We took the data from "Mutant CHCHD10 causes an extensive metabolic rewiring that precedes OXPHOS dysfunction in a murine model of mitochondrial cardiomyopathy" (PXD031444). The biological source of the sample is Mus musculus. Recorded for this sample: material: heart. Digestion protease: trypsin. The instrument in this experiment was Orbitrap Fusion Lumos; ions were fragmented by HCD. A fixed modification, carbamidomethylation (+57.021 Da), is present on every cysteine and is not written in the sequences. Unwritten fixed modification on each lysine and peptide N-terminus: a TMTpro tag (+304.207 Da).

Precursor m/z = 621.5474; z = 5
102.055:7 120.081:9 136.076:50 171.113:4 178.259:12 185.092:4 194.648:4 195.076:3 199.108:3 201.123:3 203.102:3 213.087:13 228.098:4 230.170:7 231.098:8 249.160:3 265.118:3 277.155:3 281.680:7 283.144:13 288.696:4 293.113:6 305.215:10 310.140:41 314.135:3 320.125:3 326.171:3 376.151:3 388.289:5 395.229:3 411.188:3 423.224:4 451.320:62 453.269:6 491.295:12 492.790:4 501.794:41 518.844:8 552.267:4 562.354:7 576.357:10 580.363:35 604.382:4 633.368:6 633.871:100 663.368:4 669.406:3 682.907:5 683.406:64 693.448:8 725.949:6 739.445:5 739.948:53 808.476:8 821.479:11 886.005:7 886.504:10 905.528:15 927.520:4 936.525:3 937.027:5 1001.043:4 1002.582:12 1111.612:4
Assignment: WLKDDVLYETETPPDLEK (prob. 0.99)
Modifications: only the fixed ones
Chemical formula: C124[13C]21H226N24[15N]6O43
Theoretical neutral mass: 3102.6947 Da
Explained intensity: 87%
Bonds covered: 17 of 17
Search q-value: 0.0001
Species: Mus musculus
Observed mass: 3102.701 Da
Annotation:
102.055 7 E immonium
120.081 9 unassigned
136.076 50 Y immonium
171.113 4 int TP-CO
178.259 12 unassigned
185.092 4 int PD-CO
194.648 4 unassigned
195.076 3 unassigned
199.108 3 int TP
201.123 3 unassigned
203.102 3 int ET-CO
213.087 13 int PD
228.098 4 unassigned
230.170 7 unassigned
231.098 8 int ET
249.160 3 int LY-CO
265.118 3 int YE-CO
277.155 3 int LY
281.680 7 y2-H2O²⁺
283.144 13 unassigned
288.696 4 unassigned
293.113 6 int YE
305.215 10 intact tag
310.140 41 int PPD
314.135 3 unassigned
320.125 3 unassigned
326.171 3 int PDL
376.151 3 unassigned
388.289 5 unassigned
395.229 3 unassigned
411.188 3 int TPPD
423.224 4 int PPDL
451.320 62 y1
453.269 6 y5²⁺
491.295 12 b1
492.790 4 y6-H2O²⁺
501.794 41 y6²⁺
518.844 8 b3²⁺
552.267 4 int PPDLE
562.354 7 y2-H2O
576.357 10 b4²⁺
580.363 35 y2
604.382 4 b2
633.368 6 unassigned
633.871 100 b5²⁺
663.368 4 int KDD
669.406 3 unassigned
682.907 5 unassigned
683.406 64 b6²⁺
693.448 8 y3
725.949 6 unassigned
739.445 5 unassigned
739.948 53 b7²⁺
808.476 8 y4
821.479 11 b8²⁺
886.005 7 b9²⁺
886.504 10 b9²⁺ isotope
905.528 15 y5
927.520 4 b10-H2O²⁺
936.525 3 b10²⁺
937.027 5 b10²⁺ isotope
1001.043 4 b11²⁺
1002.582 12 y6
1111.612 4 unassigned